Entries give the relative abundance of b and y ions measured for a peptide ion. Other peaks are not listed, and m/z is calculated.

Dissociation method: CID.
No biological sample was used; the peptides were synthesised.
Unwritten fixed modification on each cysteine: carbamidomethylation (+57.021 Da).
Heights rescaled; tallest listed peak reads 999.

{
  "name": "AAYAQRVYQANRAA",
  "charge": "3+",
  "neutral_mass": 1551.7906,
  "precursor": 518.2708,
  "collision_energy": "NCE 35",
  "ions": [[306.145, 80, "b3"], [315.670, 20, "y6++"], [317.193, 10, "y3"], [331.174, 40, "b6++"], [377.182, 50, "b4"], [380.709, 100, "b7++"], [397.201, 80, "y7++"], [431.236, 70, "y4"], [446.735, 30, "y8++"], [462.240, 120, "b8++"], [502.273, 150, "y5"], [505.241, 30, "b5"], [524.786, 40, "y9++"], [526.270, 20, "b9++"], [561.788, 30, "b10++"], [588.815, 250, "y10++"], [618.810, 10, "b11++"], [624.334, 310, "y11++"], [630.332, 130, "y6"], [661.342, 30, "b6"], [696.860, 50, "b12++"], [705.865, 999, "y12++"], [732.379, 60, "b13++"], [741.384, 40, "y13++"], [760.410, 70, "b7"], [793.395, 120, "y7"], [923.473, 10, "b8"]]
}

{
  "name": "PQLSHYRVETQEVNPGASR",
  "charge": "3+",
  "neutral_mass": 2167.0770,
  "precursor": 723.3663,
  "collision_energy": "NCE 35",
  "ions": [[226.119, 90, "b2"], [339.203, 50, "b3"], [390.210, 20, "y4"], [426.235, 20, "b4"], [441.733, 50, "b7++"], [487.262, 190, "y5"], [491.267, 20, "b8++"], [555.788, 120, "b9++"], [563.294, 40, "b5"], [601.305, 200, "y6"], [606.312, 60, "b10++"], [670.341, 50, "b11++"], [700.374, 150, "y7"], [734.863, 150, "b12++"], [784.397, 190, "b13++"], [803.403, 180, "y14++"], [829.416, 80, "y8"], [841.418, 210, "b14++"], [871.932, 250, "y15++"], [889.945, 10, "b15++"], [915.448, 629, "y16++"], [953.974, 10, "b17++"], [957.475, 60, "y9"], [971.990, 999, "y17++"], [997.490, 20, "b18++"], [1036.019, 90, "y18++"], [1058.522, 70, "y10"], [1110.569, 30, "b9"], [1187.565, 20, "y11"], [1286.634, 10, "y12"]]
}

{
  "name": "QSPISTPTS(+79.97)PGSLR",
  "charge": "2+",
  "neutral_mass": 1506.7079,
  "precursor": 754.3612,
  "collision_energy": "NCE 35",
  "ions": [[288.203, 30, "y2"], [375.235, 30, "y3"], [399.181, 30, "y7++"], [426.235, 50, "b4"], [432.257, 20, "y4"], [447.708, 20, "y8++"], [498.232, 20, "y9++"], [513.267, 50, "b5"], [529.309, 360, "y5"], [541.748, 20, "y10++"], [598.290, 80, "y11++"], [614.314, 90, "b6"], [646.816, 839, "y12++"], [690.332, 60, "y13++"], [696.308, 719, "y6"], [711.367, 40, "b7"], [797.355, 50, "y7"], [894.408, 999, "y8"], [995.456, 250, "y9"], [1082.488, 230, "y10"], [1195.572, 10, "y11"], [1292.625, 80, "y12"]]
}

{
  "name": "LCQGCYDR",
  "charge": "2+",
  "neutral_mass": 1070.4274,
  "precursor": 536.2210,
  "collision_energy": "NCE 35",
  "ions": [[175.119, 50, "y1"], [274.122, 390, "b2"], [290.146, 60, "y2"], [399.664, 50, "y6++"], [402.181, 90, "b3"], [453.209, 80, "y3"], [459.202, 50, "b4"], [479.679, 460, "y7++"], [613.240, 110, "y4"], [619.233, 30, "b5"], [670.261, 490, "y5"], [782.296, 70, "b6"], [798.320, 999, "y6"], [897.323, 60, "b7"], [958.351, 30, "y7"]]
}

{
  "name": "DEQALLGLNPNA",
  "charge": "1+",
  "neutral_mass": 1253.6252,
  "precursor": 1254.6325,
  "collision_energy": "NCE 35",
  "ions": [[415.194, 30, "y4"], [444.173, 20, "b4"], [528.278, 20, "y5"], [557.257, 80, "b5"], [585.299, 100, "y6"], [670.341, 260, "b6"], [698.383, 130, "y7"], [727.362, 260, "b7"], [811.467, 60, "y8"], [840.446, 999, "b8"], [882.504, 40, "y9"], [954.489, 899, "b9"], [1010.563, 30, "y10"], [1051.542, 50, "b10"], [1139.605, 90, "y11"], [1165.585, 180, "b11"]]
}